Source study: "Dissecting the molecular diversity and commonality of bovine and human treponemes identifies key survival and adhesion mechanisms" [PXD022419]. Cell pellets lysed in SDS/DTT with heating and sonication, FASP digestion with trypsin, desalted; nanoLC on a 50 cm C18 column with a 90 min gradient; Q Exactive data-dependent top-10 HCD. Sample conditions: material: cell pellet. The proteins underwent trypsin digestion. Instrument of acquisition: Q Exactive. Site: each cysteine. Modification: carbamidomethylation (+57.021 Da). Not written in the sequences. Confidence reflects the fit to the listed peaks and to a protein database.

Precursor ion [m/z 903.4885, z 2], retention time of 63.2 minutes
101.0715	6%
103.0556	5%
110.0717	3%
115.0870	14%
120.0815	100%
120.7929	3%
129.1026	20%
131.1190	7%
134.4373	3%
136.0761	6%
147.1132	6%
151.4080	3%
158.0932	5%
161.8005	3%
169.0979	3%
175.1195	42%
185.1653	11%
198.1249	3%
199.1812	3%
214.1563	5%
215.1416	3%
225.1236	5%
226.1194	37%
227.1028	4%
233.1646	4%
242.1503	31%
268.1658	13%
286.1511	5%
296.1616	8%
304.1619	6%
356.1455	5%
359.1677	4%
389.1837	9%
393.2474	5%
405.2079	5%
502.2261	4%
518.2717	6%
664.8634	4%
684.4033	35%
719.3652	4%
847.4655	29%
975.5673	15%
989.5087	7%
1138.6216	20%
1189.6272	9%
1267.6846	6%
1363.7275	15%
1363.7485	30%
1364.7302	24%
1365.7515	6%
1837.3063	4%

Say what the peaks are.
| m/z | ion |
|---|---|
| 175.1195 | y1 +R |
| 304.1619 | y2 +E |
| 684.4033 | y6 |
| 847.4655 | y7 +Y |
| 975.5673 | y8 +K |
| 1138.6216 | y9 +Y |
| 1363.7275 | y11 +PQ |
| 296.1616 | b3 +(pyro)-QAI |
| 158.0932 | y1-17 |
| 286.1511 | y2-18 |
| 268.1658 | a3 |
| 198.1249 | PQ-28 internal |
| 226.1194 | PQ internal |
| 389.1837 | PQY internal |
| 101.0715 | immonium Q |
| 120.0815 | immonium F |
| 136.0761 | immonium Y |
| 1364.7302 | y11 iso1 |

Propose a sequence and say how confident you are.
(pyro)-QAIFPQYKYPVALER
Confidence: 0.98